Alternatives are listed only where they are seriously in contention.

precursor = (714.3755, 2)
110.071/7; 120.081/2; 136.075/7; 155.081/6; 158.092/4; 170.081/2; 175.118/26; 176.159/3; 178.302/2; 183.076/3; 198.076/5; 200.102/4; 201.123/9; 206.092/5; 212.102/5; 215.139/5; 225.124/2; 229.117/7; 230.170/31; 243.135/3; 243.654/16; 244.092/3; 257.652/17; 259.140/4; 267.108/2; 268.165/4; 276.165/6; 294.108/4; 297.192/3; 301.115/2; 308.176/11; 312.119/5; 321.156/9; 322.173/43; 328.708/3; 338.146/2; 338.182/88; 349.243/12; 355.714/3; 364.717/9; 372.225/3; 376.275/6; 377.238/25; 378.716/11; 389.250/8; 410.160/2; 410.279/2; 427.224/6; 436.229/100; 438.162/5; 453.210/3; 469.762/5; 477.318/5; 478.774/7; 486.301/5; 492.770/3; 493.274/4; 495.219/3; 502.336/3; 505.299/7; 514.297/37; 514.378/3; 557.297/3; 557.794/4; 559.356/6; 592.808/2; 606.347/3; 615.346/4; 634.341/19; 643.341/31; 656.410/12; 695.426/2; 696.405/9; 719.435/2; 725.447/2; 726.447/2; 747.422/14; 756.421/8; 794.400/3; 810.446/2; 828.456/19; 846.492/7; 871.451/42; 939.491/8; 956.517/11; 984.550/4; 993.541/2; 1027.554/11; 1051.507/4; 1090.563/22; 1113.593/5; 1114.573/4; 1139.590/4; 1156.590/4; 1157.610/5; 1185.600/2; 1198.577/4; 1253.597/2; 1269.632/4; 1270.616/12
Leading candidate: (tmt)-FQELVEDYR (fairly confident)
Modified residues: a TMT 6/10/11-plex tag on the N-terminus
Monoisotopic mass: 1426.7295 Da
Precursor mass error: +4.8 ppm
Matched intensity: 30%
Backbone bonds with an ion: 8 of 8
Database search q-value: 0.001
Precursor neutral mass: 1426.736 Da
Fragment matches: 120.081 imm. F, 136.075 imm. Y, 158.092 y1-NH3, 175.118 y1, 230.170 tag ion, 321.156 y2-NH3, 338.182 y2, 349.243 a1, 377.238 b1, 453.210 y3, 505.299 b2, 606.347 a3, 634.341 b3, 747.422 b4, 794.400 y6, 846.492 b5, 1051.507 y8, 1090.563 b7

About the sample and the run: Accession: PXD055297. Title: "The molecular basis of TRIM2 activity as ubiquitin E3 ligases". The study covers Homo sapiens and Mus musculus. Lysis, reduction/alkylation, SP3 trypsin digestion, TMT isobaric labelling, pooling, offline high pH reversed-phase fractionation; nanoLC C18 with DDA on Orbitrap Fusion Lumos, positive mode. Experimental condition: method: TMT isobaric labelling, high pH reversed-phase fractionation, nanoLC-MS/MS DDA; fraction: fraction 10. Protein cleavage by trypsin. Precursors were fragmented using HCD.